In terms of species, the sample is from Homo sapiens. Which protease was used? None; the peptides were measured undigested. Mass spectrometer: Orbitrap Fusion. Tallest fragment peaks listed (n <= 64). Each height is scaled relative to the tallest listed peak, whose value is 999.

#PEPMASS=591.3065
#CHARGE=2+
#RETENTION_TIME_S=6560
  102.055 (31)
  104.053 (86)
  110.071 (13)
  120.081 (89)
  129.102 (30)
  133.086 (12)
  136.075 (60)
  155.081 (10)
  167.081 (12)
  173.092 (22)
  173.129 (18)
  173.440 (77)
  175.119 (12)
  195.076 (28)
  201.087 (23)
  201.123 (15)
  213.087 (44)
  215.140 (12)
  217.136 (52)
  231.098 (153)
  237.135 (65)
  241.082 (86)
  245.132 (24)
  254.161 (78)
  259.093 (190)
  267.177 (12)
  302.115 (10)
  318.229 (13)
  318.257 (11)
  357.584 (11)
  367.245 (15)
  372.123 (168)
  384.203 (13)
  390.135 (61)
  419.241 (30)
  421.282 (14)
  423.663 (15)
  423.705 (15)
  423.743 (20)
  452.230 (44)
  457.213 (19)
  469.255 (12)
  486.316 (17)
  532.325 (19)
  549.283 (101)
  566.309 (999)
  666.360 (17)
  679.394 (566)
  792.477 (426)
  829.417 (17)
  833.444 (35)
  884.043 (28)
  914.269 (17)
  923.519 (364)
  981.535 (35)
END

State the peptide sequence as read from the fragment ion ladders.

With m/z 591.3065 and charge 2+, the precursor has a neutral mass of 1180.598 Da.

y fragments, read from the C-terminus, starting with one water and one proton (19.018):
y? 469.255: +450.237 = residues not identified by this step
y? 566.309: +97.054 = P
y? 679.394: +113.085 = L/I
y? 792.477: +113.083 = L/I
y? 923.519: +131.042 = M
From: last y ion; to: whole peptide (MH+); difference: 258.09 = perhaps E + E

b-ion ladder, read starting at the N-terminus, from a single proton (1.007):
b2 259.093: +258.086 = perhaps E + E
b3 390.135: +131.042 = M

Sequence with mass gaps: [gap 258.086]MLLP[gap 450.237]. L stands for leucine or isoleucine, which have the same mass.

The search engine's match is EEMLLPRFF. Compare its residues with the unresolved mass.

258.086 Da is EE, whose residues add up to 258.085.
450.237 Da is RFF, whose residues add up to 450.238.
Total: 1180.595 Da calculated, 1180.598 Da from the precursor.

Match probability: 99%
Peak labels: 566.309 is y4, 679.394 is y5, 792.477 is y6, 923.519 is y7, 259.093 is b2, 372.123 is b3-H2O, 231.098 is a2, 549.283 is y4-NH3, 120.081 is imm(F), 241.082 is b2-H2O, 104.053 is imm(M), 254.161 is internal PR, 390.135 is b3, 217.136 is internal ML-CO, 452.230 is y3-NH3, 102.055 is a1, 245.132 is internal ML, 367.245 is internal LPR, 469.255 is y3